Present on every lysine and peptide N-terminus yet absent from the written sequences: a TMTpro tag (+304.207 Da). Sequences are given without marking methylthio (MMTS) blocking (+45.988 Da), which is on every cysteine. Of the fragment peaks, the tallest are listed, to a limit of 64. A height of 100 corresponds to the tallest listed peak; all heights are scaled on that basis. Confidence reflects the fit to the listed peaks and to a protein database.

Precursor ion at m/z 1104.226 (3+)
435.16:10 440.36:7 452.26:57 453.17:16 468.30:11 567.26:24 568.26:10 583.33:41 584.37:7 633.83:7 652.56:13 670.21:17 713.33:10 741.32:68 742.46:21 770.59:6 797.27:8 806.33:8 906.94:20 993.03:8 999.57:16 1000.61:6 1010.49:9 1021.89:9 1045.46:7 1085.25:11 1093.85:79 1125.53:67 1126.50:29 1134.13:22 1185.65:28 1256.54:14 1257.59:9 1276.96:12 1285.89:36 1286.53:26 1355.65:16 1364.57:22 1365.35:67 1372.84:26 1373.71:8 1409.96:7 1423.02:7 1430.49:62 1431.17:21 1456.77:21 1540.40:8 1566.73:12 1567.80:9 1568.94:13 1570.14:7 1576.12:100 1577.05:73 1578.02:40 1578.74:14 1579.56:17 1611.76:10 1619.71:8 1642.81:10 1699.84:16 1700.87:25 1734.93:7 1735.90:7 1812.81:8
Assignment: YDSAPATDGSGTALGWTVAWKN(+0.98)NYR [very likely]
Mods: deamidation on N22
Explained intensity: 60%
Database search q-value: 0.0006
Source protein: Streptavidin (P22629)
Protein positions: 84-108
Organism: Streptomyces avidinii
Neutral mass: 3309.656 Da
Matched peaks:
m/z 435.16: y3-NH3
m/z 440.36: a1
m/z 452.26: y3
m/z 453.17: y3+i
m/z 468.30: b1
m/z 567.26: y4
m/z 568.26: y4+i
m/z 583.33: b2
m/z 584.37: b2+i
m/z 670.21: b3
m/z 741.32: b4
m/z 742.46: b4+i
m/z 797.27: b14-H2O(2+)
m/z 806.33: b14(2+)
m/z 906.94: y12(2+)
m/z 993.03: y14(2+)
m/z 999.57: y5
m/z 1000.61: y5+i
m/z 1010.49: b7
m/z 1021.89: y15(2+)
m/z 1093.85: y17(2+)
m/z 1125.53: b8
m/z 1126.50: b8+i
m/z 1185.65: y6
m/z 1256.54: y7
m/z 1257.59: y7+i
m/z 1285.89: y21(2+)
m/z 1355.65: y8
m/z 1364.57: y23(2+)
m/z 1372.84: b21(2+)
m/z 1430.49: b22(2+)
m/z 1456.77: y9
m/z 1568.94: b24(2+)
m/z 1611.76: b14
m/z 1642.81: y10
m/z 1699.84: y11

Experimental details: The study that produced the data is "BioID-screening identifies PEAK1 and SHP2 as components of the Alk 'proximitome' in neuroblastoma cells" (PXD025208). The specimen is from Homo sapiens. Sample conditions: strain: neuroblastoma cell line expressing inducible ALK-BirA*; material: cells; extract: streptavidin pull-down of biotinylated proteins. The protease used was trypsin. Spectra were recorded on Orbitrap Fusion Lumos using CID fragmentation. The fragment scans are low resolution (about ±0.5 m/z).